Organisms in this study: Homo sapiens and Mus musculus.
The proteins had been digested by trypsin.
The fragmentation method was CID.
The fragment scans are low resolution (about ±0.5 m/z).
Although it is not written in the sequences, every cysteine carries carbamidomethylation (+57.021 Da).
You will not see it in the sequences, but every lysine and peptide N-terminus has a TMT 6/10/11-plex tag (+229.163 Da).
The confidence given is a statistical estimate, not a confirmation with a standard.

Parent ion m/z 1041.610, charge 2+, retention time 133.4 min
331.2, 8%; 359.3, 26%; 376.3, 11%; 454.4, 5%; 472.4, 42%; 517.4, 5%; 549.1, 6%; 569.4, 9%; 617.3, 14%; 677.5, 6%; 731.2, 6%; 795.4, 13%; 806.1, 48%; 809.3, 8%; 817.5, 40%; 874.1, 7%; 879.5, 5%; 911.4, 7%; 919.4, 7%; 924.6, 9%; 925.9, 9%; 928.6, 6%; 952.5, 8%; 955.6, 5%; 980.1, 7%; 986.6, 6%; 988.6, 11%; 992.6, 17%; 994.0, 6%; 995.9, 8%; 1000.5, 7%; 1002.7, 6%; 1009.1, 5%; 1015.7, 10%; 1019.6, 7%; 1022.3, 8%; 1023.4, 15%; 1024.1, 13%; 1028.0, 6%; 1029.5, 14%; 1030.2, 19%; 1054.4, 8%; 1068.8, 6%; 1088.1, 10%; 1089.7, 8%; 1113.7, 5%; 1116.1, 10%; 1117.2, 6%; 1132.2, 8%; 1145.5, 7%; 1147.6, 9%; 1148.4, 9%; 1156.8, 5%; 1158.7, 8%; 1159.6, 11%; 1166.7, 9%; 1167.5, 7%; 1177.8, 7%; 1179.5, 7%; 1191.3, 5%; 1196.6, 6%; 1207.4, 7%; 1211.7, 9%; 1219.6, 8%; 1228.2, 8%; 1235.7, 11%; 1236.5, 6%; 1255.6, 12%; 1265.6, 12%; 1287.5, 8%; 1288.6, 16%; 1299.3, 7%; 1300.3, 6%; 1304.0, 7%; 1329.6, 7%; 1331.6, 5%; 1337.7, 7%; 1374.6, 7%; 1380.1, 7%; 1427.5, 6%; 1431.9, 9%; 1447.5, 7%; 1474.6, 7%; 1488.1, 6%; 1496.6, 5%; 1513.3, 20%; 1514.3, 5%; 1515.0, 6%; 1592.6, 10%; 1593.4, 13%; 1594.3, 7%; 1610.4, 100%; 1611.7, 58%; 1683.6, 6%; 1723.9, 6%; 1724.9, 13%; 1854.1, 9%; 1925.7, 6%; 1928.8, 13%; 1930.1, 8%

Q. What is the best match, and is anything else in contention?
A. ELPPEEELVSLQLK, 0.99

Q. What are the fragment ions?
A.
* 1610.4 = y12
* 806.1 = y12^2
* 472.4 = b2
* 817.5 = y5
* 359.3 = b1 or y1-NH3
* 1029.5 = y7
* 617.3 = y3
* 795.4 = b5
* 1265.6 = b9
* 376.3 = y1
* 924.6 = b6
* 1148.4 = b8-H2O
* 1166.7 = b8
* 569.4 = b3
* 331.2 = a1
* 1287.5 = y9
* 1158.7 = y8
* 1167.5 = b8 iso1
* 1723.9 = y13
* 454.4 = b2-H2O

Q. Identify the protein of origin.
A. Neuroligin-2 (NLGN2, Q8NFZ4, Homo sapiens), residues 735 to 748; the same sequence is also encoded elsewhere (other genes: 1).

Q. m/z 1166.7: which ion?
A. The signal at m/z 1166.7 corresponds to b8, namely the first 8 residues (ELPPEEEL), charge 1+.